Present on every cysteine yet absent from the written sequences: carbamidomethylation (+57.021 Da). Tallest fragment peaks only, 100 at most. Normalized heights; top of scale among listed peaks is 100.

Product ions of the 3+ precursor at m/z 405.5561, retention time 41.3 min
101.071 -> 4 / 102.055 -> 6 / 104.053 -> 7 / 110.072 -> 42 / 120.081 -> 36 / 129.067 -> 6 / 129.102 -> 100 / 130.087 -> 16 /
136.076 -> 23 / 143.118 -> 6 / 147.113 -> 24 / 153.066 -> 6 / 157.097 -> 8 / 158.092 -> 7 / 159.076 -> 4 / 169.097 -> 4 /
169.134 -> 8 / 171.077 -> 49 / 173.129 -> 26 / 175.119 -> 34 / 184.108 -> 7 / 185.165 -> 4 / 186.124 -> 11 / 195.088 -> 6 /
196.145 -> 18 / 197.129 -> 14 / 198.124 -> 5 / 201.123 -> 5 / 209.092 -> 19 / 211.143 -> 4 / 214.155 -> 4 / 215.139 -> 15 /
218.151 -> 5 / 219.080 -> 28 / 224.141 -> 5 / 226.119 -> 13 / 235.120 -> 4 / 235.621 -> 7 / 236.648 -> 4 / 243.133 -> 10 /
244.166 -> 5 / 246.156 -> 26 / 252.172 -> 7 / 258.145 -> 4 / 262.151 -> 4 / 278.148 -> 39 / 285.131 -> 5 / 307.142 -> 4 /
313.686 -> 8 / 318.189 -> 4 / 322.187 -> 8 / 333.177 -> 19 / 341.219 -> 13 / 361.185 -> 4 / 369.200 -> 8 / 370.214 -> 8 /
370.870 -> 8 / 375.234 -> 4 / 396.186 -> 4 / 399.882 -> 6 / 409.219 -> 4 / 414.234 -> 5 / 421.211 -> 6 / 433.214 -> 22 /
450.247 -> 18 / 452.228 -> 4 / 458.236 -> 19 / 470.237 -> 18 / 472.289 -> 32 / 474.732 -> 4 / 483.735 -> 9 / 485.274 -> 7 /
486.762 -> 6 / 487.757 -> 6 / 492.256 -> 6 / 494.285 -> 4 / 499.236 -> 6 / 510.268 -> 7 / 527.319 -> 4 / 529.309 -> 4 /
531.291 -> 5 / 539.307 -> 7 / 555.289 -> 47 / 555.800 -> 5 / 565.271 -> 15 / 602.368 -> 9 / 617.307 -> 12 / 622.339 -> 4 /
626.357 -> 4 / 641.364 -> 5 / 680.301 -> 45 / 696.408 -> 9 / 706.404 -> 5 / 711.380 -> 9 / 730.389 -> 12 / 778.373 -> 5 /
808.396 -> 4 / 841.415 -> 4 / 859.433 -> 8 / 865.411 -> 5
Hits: {"NKLEIFHGEK": "almost certain, 99%"}
Modified residues: none | Chemical formula: C55H87N15O16 | Monoisotopic mass: 1213.6455 Da | Bonds covered: 7 of 9 | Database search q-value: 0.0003 | Protein match: non-specific serine/threonine protein kinase (DPMN_000993, A0A9D4MKL8) | Location: 373-382 | Observed mass: 1213.646 Da | Order taken from the database: N1-K2, G8-E9
Explained peaks: 102.06: immonium E; 110.07: immonium H; 120.08: immonium F; 129.10: y1-18; 130.09: y1-17; 147.11: y1; 226.12: b2-17; 235.62: y4^2; 258.15: y2-18; 333.18: y3; 399.88: precursor-17^3; 421.21: y7-18^2; 452.23: y4-18; 470.24: y4; 485.27: b4; 486.76: y8^2; 617.31: y5; 730.39: y6; 841.42: y7-18; 859.43: y7
Probable second peptide in the scan: DMTGKDDQFR/3 at m/z 404.85, with 175.12: y1; 322.19: y2; 450.25: y3; 565.27: y4; 680.30: y5; 808.40: y6

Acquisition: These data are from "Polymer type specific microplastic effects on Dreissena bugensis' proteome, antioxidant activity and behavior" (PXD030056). Material from Dreissena rostriformis bugensis was analysed. Experimental condition: material: digestive gland. The sample was digested using trypsin. The peptides were measured on Q Exactive HF-X.